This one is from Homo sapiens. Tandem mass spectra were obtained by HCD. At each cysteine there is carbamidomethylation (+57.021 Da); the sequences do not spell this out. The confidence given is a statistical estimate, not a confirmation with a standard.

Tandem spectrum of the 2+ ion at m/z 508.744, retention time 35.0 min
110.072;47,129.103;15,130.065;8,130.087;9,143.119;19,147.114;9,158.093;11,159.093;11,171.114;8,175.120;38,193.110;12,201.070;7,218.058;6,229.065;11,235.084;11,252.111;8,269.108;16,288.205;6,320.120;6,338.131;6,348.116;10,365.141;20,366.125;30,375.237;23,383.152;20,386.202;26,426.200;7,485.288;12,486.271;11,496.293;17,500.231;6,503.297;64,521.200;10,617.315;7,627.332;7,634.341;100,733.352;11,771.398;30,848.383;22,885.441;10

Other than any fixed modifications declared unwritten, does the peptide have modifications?
No, none to report.

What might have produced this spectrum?
MNHMQSLR
Est. probability: 0.99

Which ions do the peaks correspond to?
Imm-H 110.07, y(1)-NH3 158.09, y(1) 175.12, b(2)-NH3 229.07, int(NH) 252.11, int(HM) 269.11, y(2) 288.21, b(3)-NH3 366.13, y(3) 375.24, b(3) 383.15, y(6)²⁺ 386.20, y(4)-H2O 485.29, y(4)-NH3 486.27, precursor-NH3²⁺ 500.23, y(4) 503.30, y(5)-NH3 617.32, y(5) 634.34, y(6) 771.40, y(7) 885.44

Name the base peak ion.
You are looking at y(5) at m/z 634.341, which corresponds to the last 5 residues (MQSLR), charge 1+.